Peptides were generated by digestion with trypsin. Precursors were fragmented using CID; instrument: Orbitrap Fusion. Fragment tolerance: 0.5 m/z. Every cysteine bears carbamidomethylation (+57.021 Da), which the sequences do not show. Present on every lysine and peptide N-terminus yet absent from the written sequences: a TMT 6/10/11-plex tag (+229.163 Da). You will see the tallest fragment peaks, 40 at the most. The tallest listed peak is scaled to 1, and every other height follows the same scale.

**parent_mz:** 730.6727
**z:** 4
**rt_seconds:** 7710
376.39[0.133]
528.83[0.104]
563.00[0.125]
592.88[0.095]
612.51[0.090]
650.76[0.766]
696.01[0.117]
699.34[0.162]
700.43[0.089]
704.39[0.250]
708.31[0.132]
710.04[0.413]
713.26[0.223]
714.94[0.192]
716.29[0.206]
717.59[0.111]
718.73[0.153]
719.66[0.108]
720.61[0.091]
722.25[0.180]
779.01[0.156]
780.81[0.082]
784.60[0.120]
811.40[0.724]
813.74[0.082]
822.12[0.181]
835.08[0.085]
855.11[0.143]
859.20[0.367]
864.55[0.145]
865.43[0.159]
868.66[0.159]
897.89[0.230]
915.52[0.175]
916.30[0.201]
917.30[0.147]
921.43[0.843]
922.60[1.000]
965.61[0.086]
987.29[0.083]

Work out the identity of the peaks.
{"376.39": "y1", "592.88": "b6^2", "650.76": "b7^2", "716.29": "y4", "779.01": "b10^2", "811.40": "y12^2", "822.12": "y17^3", "859.20": "b11^2", "868.66": "y13^2", "915.52": "b12^2"}

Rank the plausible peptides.
VQLKQEDGSLCLVQFPSRK 99%

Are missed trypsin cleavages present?
Yes; the enzyme missed 2, after K4 and R18.

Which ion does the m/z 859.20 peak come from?
The ion observed at m/z 859.20 is b11^2. It represents the first 11 residues (VQLKQEDGSLC), charge 2+.

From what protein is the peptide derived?
Signal recognition particle 19 kDa protein (SRP19, P09132), residues 84 to 102.